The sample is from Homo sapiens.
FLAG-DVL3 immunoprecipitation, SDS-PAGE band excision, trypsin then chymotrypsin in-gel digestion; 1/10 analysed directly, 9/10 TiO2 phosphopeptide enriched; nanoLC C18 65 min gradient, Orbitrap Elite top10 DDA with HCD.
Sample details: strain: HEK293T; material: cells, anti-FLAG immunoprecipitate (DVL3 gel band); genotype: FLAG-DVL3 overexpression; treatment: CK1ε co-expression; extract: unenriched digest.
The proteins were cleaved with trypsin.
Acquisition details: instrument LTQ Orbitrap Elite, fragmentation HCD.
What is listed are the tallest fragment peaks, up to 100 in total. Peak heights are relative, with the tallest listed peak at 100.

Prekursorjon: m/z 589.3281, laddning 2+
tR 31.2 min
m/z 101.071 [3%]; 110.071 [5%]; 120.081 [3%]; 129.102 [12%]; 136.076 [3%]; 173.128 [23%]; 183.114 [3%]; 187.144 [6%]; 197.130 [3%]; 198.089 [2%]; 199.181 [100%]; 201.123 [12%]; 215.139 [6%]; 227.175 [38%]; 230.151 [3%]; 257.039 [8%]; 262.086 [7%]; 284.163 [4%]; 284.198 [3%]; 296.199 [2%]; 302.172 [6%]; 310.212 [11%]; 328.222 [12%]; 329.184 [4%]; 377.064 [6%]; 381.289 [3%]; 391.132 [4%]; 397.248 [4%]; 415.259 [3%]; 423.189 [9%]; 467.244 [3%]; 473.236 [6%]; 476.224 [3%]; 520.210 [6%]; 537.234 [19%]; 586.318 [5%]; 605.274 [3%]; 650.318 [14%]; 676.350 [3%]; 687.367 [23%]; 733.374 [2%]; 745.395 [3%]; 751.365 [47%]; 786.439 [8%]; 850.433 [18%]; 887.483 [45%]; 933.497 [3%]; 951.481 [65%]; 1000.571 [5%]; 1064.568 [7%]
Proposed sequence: IITVTLNM[+15.9949]EK
Confidence in the match: 99%
Other contenders: -
Modified residues: oxidation on M8
Formula: C51H92N12O17S
Theoretical neutral mass: 1176.6424 Da
Error: -0.6 ppm
Backbone bonds with an ion: 7 of 9
Precursor neutral mass: 1176.642 Da
Peptide ends: one end was not made by the enzyme
Residues the ladder does not order: M8-K10
Assigned peaks: 423.189 (y3), 537.234 (y4), 650.318 (y5), 751.365 (y6), 850.433 (y7), 951.481 (y8), 1064.568 (y9), 227.175 (b2), 328.222 (b3), 129.102 (y1-H2O), 473.236 (y4-CH4SO), 520.210 (y4-NH3), 586.318 (y5-CH4SO), 687.367 (y6-CH4SO), 786.439 (y7-CH4SO), 887.483 (y8-CH4SO), 467.244 (y8-H2O^2), 1000.571 (y9-CH4SO), 310.212 (b3-H2O), 199.181 (a2), 173.128 (TV-CO internal), 183.114 (TV-H2O internal), 187.144 (IT-CO internal), 197.130 (IT-H2O internal), 201.123 (TV internal), 215.139 (IT internal), 262.086 (NM[+15.9949] internal), 284.163 (TVT-H2O internal), 302.172 (TVT internal), 329.184 (TLN internal)